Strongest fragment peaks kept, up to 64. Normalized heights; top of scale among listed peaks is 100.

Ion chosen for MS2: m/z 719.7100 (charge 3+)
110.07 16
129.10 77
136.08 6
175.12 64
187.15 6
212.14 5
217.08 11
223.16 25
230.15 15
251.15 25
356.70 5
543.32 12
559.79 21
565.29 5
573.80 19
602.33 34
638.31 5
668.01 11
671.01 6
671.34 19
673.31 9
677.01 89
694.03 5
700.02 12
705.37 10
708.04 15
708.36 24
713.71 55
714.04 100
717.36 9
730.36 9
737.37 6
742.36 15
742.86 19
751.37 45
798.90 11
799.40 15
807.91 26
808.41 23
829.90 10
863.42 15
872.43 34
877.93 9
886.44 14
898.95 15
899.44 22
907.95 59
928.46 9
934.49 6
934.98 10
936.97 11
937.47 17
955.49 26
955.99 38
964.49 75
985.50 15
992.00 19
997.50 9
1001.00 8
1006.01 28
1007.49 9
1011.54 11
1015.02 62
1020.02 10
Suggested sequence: KTLAELPEEYRDFYARR
Certainty: 99%
Calculated mass: 2156.1015 Da
Mass error: +3.1 ppm
Explained intensity: 64%
Cleavages seen: 10 of 16
From protein: tRNA wybutosine-synthesizing protein 5 (TYW5, A2RUC4)
Position in protein: 284-300
Species: Homo sapiens
Neutral mass: 2156.108 Da
Assigned peaks:
136.08	imm Y
175.12	y1
212.14	b2-18
230.15	b2
356.70	y5^2+
543.32	b5
573.80	y8^2+
638.31	y9^2+
677.01	y16^3+
713.71	parent-18^3+
714.04	parent-17^3+
742.36	y11-18^2+
742.86	y11-17^2+
751.37	y11^2+
798.90	y12-18^2+
799.40	y12-17^2+
807.91	y12^2+
863.42	y13-18^2+
872.43	y13^2+
898.95	y14-18^2+
899.44	y14-17^2+
907.95	y14^2+
955.49	y15-18^2+
955.99	y15-17^2+
964.49	y15^2+
992.00	b16^2+
1006.01	y16-18^2+
1011.54	b9
1015.02	y16^2+

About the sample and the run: The sample was taken from Homo sapiens. The spectra were recorded with HCD fragmentation.